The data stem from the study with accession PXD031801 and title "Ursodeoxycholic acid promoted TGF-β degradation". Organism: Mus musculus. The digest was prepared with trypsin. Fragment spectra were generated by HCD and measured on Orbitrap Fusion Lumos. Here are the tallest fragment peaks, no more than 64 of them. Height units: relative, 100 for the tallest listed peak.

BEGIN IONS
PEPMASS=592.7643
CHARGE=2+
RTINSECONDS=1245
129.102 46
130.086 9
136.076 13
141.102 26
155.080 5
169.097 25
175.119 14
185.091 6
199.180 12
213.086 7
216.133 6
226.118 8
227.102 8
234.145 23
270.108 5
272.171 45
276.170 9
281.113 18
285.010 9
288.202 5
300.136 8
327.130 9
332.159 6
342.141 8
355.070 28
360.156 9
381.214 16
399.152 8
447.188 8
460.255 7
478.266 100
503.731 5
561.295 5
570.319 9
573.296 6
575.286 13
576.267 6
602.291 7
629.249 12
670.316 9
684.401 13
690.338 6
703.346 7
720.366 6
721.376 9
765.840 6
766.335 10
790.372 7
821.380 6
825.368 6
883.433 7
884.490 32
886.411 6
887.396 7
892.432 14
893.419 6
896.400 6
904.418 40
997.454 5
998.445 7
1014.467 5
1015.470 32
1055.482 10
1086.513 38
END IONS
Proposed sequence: FKGPGDTSNFD - 0.80
Peaks accounted for:
m/z 276.170: b2
m/z 281.113: y2
m/z 602.291: b6
m/z 703.346: b7
m/z 790.372: b8
m/z 886.411: b9-H2O
m/z 887.396: b9-NH3
m/z 904.418: b9